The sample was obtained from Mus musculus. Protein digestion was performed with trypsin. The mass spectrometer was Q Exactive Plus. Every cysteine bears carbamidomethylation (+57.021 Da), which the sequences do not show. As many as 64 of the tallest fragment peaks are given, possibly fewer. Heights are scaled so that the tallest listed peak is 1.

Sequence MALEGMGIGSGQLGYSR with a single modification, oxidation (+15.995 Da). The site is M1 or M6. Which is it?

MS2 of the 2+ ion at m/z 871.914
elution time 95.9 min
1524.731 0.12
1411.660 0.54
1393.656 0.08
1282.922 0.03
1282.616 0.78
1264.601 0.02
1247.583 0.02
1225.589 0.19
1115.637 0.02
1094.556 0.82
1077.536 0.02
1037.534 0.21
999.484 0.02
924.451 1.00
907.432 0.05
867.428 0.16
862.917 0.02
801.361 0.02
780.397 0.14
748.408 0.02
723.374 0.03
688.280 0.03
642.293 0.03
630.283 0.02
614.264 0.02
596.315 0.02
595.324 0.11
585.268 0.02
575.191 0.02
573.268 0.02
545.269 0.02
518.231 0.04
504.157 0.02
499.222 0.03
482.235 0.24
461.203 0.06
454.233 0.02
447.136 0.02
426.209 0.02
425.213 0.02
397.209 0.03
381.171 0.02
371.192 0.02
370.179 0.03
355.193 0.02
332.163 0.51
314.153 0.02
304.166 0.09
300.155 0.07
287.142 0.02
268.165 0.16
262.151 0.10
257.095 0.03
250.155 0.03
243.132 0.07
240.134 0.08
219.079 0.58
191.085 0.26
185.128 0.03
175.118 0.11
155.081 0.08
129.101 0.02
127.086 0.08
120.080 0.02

It sits on M1: M[+15.9949]ALEGMGIGSGQLGYSR. The assignment to M1 agrees with b2 at 219.079, y13 at 1282.616 and y14 at 1411.660, while the assignment to M6 does not.

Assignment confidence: 99%
Labelled peaks: 175.118 [y1], 262.151 [y2], 425.213 [y3], 482.235 [y4], 723.374 [y6], 780.397 [y7], 867.428 [y8], 924.451 [y9], 1037.534 [y10], 1094.556 [y11], 1225.589 [y12], 1282.616 [y13], 1411.660 [y14], 1524.731 [y15], 219.079 [b2], 332.163 [b3], 461.203 [b4], 518.231 [b5], 907.432 [y9-NH3], 1077.536 [y11-NH3], 1264.601 [y13-H2O], 1393.656 [y14-H2O], 155.081 [b2-CH4SO], 268.165 [b3-CH4SO], 314.153 [b3-H2O], 397.209 [b4-CH4SO], 585.268 [b6-CH4SO], 642.293 [b7-CH4SO], 688.280 [b7-H2O], 801.361 [b8-H2O], 191.085 [a2], 304.166 [a3], 185.128 [internal-AL], 243.132 [internal-LE], 300.155 [internal-LEG], 371.192 [internal-ALEG]